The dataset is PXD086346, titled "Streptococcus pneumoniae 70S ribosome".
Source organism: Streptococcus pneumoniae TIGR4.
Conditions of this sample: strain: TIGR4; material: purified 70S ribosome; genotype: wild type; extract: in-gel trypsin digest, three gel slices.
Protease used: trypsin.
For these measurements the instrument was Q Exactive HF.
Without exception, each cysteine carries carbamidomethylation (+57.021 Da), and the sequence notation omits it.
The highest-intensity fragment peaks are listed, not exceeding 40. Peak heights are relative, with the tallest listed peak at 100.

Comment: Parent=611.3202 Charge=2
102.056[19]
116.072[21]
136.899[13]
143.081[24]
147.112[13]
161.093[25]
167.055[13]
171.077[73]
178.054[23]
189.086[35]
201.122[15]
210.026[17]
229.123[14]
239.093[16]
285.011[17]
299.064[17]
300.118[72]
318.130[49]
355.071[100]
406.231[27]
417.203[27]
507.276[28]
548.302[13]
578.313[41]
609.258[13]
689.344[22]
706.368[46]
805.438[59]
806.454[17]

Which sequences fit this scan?
STEVVQATTSAK (99%)

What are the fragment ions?
y(1) +K (147.112) | y(4) +TSA (406.231) | y(5) +T (507.276) | y(6) +A (578.313) | y(7) +Q (706.368) | y(8) +V (805.438) | b(2) +ST (189.086) | b(3) +E (318.130) | b(4) +V (417.203) | y(2)-NH3 (201.122) | y(7)-NH3 (689.344) | b(2)-H2O (171.077) | b(3)-H2O (300.118) | a(2) (161.093) | E immonium (102.056)

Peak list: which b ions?
b2, b3 and b4.